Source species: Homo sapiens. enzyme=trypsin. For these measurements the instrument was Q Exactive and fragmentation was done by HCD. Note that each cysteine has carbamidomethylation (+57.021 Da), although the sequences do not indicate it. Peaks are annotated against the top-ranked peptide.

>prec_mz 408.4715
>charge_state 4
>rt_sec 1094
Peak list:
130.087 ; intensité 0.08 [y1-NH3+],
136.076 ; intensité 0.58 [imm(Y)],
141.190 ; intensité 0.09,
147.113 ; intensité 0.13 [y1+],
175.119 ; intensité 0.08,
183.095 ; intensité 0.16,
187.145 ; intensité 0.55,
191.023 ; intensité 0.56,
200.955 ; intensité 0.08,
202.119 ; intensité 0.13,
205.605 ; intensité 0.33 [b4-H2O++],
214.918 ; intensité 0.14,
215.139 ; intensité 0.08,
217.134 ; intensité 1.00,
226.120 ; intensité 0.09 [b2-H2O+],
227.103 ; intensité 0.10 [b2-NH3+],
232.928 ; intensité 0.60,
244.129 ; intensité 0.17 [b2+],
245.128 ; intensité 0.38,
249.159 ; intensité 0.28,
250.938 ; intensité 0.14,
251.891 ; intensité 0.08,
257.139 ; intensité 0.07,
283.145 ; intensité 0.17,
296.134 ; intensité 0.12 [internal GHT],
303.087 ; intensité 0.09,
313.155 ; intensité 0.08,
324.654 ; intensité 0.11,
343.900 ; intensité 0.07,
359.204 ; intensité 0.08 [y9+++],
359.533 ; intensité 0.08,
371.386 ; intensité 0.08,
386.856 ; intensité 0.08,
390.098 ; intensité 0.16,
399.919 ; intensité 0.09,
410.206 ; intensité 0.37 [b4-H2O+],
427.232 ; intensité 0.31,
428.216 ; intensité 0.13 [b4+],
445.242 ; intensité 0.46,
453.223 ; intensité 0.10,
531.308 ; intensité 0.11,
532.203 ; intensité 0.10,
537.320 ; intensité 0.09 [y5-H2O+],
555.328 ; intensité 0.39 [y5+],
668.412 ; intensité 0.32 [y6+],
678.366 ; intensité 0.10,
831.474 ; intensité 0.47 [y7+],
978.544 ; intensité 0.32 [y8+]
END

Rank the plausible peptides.
KDPSQPFYLGHTIK
P(correct): 99%

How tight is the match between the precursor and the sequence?
The calculated m/z comes out at 408.4701, for an error of +3.3 ppm.

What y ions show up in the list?
y1, y5, y6, y7, y8 and y9.